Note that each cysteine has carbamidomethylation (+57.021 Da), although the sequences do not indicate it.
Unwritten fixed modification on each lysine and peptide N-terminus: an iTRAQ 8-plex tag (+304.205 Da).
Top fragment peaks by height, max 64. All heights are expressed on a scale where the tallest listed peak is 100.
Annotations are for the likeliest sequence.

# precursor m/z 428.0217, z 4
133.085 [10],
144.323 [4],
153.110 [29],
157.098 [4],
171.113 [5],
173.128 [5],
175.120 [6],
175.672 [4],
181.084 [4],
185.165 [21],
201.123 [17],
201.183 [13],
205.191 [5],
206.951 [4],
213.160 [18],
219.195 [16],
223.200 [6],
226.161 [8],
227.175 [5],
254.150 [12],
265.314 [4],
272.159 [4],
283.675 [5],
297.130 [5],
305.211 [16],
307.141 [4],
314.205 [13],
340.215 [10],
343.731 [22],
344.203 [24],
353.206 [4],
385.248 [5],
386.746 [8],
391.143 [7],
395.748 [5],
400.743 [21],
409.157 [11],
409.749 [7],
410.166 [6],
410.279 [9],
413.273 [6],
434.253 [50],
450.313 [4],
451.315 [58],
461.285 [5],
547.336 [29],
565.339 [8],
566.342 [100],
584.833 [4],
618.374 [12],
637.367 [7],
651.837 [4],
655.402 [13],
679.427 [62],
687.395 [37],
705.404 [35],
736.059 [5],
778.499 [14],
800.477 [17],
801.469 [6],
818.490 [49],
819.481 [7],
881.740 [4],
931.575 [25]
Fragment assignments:
451.315 y1 +K
226.161 y1 2+
566.342 y2 +D
283.675 y2 2+
679.427 y3 +L
340.215 y3 2+
778.499 y4 +V
434.253 b1 +E
547.336 b2 +I
618.374 b3 +A
705.404 b4 +S
818.490 b5 +L
931.575 b6 +L
687.395 b4-H2O
800.477 b5-H2O
173.128 internal SL-CO
185.165 internal LV-CO
201.123 internal SL
213.160 internal LV
227.175 internal LL
254.150 internal IAS-H2O
272.159 internal IAS
314.205 internal SLL
413.273 internal SLLV
305.211 whole tag
Suggested sequence: EIASLLVLDK [0.99]
Elemental formula: C64[13C]14H137N17[15N]2O22; Precursor error: -1.1 ppm; Species: Phaeodactylum tricornutum; Stretches of unproven order: none

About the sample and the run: The sample is from Phaeodactylum tricornutum. enzyme=trypsin. Data acquired on LTQ Orbitrap Velos.